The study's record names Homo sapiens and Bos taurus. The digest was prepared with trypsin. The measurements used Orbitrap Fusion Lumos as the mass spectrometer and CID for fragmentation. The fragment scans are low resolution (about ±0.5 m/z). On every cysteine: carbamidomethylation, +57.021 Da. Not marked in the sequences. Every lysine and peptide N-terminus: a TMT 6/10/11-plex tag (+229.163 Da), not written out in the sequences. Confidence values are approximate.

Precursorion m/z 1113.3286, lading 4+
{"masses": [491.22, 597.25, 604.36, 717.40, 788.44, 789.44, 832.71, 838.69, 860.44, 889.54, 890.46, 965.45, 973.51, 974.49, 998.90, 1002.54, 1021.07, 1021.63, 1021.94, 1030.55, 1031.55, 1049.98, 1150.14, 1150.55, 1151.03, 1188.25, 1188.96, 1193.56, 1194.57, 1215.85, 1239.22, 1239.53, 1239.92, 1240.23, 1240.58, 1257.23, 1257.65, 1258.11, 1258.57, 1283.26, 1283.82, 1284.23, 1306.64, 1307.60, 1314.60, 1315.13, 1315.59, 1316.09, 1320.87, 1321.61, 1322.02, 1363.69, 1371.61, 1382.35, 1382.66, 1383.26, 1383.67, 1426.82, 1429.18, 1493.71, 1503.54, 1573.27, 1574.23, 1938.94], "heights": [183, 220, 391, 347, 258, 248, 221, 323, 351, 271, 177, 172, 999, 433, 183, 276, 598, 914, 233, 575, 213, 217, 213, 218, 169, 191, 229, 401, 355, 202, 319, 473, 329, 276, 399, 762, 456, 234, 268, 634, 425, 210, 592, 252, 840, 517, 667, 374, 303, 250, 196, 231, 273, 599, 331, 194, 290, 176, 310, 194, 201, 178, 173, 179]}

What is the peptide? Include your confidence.
ESTLEAIGYICQDIDPEQLQDKSNEILTAIIQGMR - 0.99

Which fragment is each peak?
mz,ion
491.22,y4
597.25,b9++
604.36,y5
717.40,y6
788.44,y7
838.69,y20+++
860.44,b6
889.54,y8
890.46,y8 M+1
973.51,b7
974.49,b7 M+1
1002.54,y9
1030.55,b8
1031.55,b8 M+1
1193.56,b9
1194.57,b9 M+1
1257.23,y20++
1306.64,b10
1307.60,b10 M+1
1314.60,y21++
1371.61,y22++
1429.18,y23++
1503.54,b22++
1573.27,y25++

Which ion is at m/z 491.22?
m/z: 491.22 | Ion: y4 | Description: the last 4 residues (QGMR), charge 1+

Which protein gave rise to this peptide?
Importin subunit beta-1 (KPNB1, Q14974, Homo sapiens), residues 148 to 182 (not unique: other genes encoding it, 1).

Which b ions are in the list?
b6, b7, b8, b9, b10 and b22.